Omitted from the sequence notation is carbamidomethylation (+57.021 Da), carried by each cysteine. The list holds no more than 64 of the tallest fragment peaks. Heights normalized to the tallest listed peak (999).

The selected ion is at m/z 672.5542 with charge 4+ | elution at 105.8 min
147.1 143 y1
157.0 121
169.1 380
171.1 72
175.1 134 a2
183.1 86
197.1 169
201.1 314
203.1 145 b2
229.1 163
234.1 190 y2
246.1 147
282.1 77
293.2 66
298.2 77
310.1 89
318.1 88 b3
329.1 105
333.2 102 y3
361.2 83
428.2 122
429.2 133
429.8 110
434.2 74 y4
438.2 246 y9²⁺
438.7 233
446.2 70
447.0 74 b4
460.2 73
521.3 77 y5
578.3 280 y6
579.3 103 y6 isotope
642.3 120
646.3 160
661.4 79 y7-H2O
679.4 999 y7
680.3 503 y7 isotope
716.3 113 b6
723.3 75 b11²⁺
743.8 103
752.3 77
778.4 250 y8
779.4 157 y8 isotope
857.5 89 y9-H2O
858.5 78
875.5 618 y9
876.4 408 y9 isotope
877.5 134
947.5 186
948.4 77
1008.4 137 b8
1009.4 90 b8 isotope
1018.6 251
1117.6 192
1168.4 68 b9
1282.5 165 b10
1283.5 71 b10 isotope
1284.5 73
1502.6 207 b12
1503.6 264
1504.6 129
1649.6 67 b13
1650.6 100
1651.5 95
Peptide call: SDDEIRYECNYGFYPVTGSTVSK
Certainty: 0.99
Close rivals: nothing close
Monoisotopic mass: 2686.1857 Da
Precursor mass error: +0.7 ppm
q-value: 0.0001
Neutral mass: 2686.188 Da
Residues whose order the peaks leave open: S1-D2, I5-R6, Y7-E8

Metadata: This sample is of Mus musculus origin. Protease for the digest: trypsin. Low-resolution MS/MS; allow 0.5 m/z on fragment masses.